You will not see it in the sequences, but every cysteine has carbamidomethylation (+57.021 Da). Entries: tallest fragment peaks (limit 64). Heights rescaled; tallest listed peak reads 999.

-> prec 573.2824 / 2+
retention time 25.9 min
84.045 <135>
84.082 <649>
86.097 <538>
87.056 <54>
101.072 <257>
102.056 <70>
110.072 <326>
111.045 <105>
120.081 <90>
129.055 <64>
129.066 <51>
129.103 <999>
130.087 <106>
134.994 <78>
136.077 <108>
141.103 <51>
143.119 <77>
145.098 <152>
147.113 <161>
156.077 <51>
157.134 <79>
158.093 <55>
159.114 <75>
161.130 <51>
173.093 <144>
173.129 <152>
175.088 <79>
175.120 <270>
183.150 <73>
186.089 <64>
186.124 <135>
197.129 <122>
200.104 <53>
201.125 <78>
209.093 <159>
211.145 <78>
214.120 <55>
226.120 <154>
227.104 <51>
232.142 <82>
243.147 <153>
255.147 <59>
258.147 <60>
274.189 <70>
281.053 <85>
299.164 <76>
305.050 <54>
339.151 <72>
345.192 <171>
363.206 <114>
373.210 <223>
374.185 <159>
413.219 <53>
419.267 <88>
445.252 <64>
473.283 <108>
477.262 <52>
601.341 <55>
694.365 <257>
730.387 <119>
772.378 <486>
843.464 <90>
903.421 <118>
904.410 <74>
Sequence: NKMPAWNER
Match confidence: 0.90
Formula: C49H76N16O14S
Monoisotopic mass: 1144.5448 Da
Matched intensity: 26%
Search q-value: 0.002
Protein's organism: Kuenenia stuttgartiensis
Neutral mass: 1144.550 Da
Labelled peaks: 84.082 imm K-NH3, 772.378 y6, 175.120 y1, 374.185 b3, 226.120 b2-NH3, 243.147 b2, 84.045 imm E-H2O, 903.421 y7, 102.056 imm E, 158.093 y1-NH3, 87.056 a1

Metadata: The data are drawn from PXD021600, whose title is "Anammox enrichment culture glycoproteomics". Organisms in this study: Candidatus Kuenenia stuttgartensis and Candidatus Brocadia sapporoensis. The proteins underwent trypsin digestion. Fragmentation by HCD; spectra measured on Q Exactive.